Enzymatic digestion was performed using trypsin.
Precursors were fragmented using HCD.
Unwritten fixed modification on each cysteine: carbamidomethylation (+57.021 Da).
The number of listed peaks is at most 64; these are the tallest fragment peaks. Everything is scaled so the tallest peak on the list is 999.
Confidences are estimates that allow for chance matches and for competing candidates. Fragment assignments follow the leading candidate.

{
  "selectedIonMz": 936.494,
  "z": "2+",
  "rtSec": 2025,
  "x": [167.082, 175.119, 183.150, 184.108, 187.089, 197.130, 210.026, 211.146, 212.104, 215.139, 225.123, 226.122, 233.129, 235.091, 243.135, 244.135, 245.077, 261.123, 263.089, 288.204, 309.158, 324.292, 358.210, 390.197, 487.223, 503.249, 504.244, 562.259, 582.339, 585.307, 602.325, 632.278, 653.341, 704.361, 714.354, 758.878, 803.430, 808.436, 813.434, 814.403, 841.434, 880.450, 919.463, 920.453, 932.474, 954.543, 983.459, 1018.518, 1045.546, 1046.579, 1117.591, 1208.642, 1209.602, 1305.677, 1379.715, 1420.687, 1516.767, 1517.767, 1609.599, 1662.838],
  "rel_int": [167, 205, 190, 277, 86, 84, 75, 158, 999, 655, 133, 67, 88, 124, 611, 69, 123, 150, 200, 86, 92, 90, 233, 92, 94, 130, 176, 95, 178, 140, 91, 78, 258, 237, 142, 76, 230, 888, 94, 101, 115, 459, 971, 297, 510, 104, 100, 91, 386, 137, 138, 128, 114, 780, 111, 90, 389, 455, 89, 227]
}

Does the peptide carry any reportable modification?
No reportable modification.

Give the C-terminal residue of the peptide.
K, that is, lysine.

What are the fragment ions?
m/z 215.14: a2
m/z 225.12: b2-H2O
m/z 243.14: b2
m/z 309.16: PNP internal
m/z 390.20: y3
m/z 487.22: y4-NH3
m/z 503.25: PYIE internal
m/z 504.24: y4
m/z 585.31: y5-H2O
m/z 602.33: PYIEV internal
m/z 653.34: y11++
m/z 704.36: y6
m/z 714.35: PNPYIE internal
m/z 803.43: y7
m/z 932.47: y8
m/z 1045.55: y9
m/z 1305.68: y11
m/z 1516.77: y13
m/z 1517.77: y13 iso1

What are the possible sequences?
EIIPNPYIEVTVNNEK
Confidence: 99%

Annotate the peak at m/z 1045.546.
The identity of the m/z 1045.546 peak is y9: the last 9 residues (IEVTVNNEK), charge 1+.

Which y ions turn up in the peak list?
y3, y4, y6, y7, y8, y9, y11 and y13.

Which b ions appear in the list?
b2.